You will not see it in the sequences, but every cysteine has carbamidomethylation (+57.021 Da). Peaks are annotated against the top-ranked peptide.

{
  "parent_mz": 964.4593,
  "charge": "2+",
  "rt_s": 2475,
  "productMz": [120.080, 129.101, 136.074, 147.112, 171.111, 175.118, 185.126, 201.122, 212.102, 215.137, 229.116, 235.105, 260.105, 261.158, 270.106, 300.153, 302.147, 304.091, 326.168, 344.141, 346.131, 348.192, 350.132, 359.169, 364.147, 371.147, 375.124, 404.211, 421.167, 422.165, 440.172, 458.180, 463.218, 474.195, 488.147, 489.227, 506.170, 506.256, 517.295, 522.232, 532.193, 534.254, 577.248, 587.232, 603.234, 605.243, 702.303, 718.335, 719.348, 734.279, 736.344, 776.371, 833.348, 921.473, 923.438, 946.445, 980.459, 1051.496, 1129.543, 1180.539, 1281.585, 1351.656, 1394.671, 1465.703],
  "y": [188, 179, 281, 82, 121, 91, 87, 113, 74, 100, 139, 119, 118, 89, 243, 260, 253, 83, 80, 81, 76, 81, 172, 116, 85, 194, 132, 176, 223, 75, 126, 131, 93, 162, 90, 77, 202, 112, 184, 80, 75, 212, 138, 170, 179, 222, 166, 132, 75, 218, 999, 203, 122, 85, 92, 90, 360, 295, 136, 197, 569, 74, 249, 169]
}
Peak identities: -
Possible sequences: unassigned

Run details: Ex vivo fecal microbiota cultured with drugs; proteins trypsin-digested; label-free nanoLC-MS/MS on C18 tip column, 1 h gradient, Orbitrap Exploris 480, DDA top-15 HCD. Digestion protease: trypsin. The measurements used Orbitrap Exploris 480 as the mass spectrometer and HCD for fragmentation.